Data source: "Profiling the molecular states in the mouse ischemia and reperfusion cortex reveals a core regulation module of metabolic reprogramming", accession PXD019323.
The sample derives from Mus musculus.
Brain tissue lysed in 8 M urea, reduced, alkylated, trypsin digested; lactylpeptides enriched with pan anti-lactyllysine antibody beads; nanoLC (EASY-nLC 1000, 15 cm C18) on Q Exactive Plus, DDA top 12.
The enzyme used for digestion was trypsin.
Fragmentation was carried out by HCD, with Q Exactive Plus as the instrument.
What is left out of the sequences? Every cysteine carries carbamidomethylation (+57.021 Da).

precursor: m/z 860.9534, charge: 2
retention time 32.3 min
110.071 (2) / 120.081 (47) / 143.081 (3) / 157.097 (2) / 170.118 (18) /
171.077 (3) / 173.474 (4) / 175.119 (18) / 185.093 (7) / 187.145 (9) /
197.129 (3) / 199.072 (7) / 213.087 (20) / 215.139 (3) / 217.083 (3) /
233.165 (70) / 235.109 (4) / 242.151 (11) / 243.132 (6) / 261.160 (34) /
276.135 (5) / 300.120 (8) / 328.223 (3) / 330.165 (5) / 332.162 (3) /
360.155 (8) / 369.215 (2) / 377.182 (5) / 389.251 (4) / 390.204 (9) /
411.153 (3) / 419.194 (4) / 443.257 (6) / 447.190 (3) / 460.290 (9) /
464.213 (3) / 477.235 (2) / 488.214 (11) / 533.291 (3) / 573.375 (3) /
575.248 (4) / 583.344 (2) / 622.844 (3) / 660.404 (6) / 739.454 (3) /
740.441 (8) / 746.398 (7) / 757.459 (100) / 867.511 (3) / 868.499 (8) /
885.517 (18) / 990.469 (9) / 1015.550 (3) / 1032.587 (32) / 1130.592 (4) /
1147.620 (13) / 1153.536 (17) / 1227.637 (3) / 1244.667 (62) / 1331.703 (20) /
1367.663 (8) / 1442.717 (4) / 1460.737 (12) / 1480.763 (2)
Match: FLESPDFQPSIAK[hydroxyisobutyryl]R
Est. probability: 0.90
Mods: hydroxyisobutyrylation on K13; Chemical formula: C79H121N19O24; Theoretical neutral mass: 1719.8832 Da; Precursor mass error: +5.3 ppm; Share of listed intensity explained: 80%; Bonds covered: 12 of 13; Protein match: Serine/threonine-protein phosphatase 2A 56 kDa regulatory subunit alpha isoform (Ppp2r5a, Q6PD03); Species: Mus musculus
Peak identities:
110.071 (2) "unknown" / 120.081 (47) "immonium F" / 143.081 (3) "unknown" / 157.097 (2) "internal-SP-CO" / 170.118 (18) "unknown" /
171.077 (3) "unknown" / 173.474 (4) "unknown" / 175.119 (18) "y1+" / 185.093 (7) "internal-SP" / 187.145 (9) "unknown" /
197.129 (3) "unknown" / 199.072 (7) "internal-ES-H2O" / 213.087 (20) "internal-PD" / 215.139 (3) "unknown" / 217.083 (3) "internal-ES" /
233.165 (70) "a2+" / 235.109 (4) "unknown" / 242.151 (11) "unknown" / 243.132 (6) "unknown" / 261.160 (34) "b2+" /
276.135 (5) "internal-FQ" / 300.120 (8) "internal-SPD" / 328.223 (3) "unknown" / 330.165 (5) "internal-LES" / 332.162 (3) "unknown" /
360.155 (8) "internal-PDF" / 369.215 (2) "internal-PSIA" / 377.182 (5) "unknown" / 389.251 (4) "y2+" / 390.204 (9) "b3+" /
411.153 (3) "unknown" / 419.194 (4) "unknown" / 443.257 (6) "y7++" / 447.190 (3) "internal-SPDF" / 460.290 (9) "y3+" /
464.213 (3) "unknown" / 477.235 (2) "b4+" / 488.214 (11) "internal-PDFQ" / 533.291 (3) "unknown" / 573.375 (3) "y4+" /
575.248 (4) "unknown" / 583.344 (2) "internal-PSIAK[hydroxyisobutyryl]" / 622.844 (3) "y10++" / 660.404 (6) "y5+" / 739.454 (3) "y6-H2O+" /
740.441 (8) "unknown" / 746.398 (7) "unknown" / 757.459 (100) "y6+" / 867.511 (3) "y7-H2O+" / 868.499 (8) "y7-NH3+" /
885.517 (18) "y7+" / 990.469 (9) "unknown" / 1015.550 (3) "y8-NH3+" / 1032.587 (32) "y8+" / 1130.592 (4) "y9-NH3+" /
1147.620 (13) "y9+" / 1153.536 (17) "unknown" / 1227.637 (3) "y10-NH3+" / 1244.667 (62) "y10+" / 1331.703 (20) "y11+" /
1367.663 (8) "unknown" / 1442.717 (4) "unknown" / 1460.737 (12) "y12+" / 1480.763 (2) "unknown"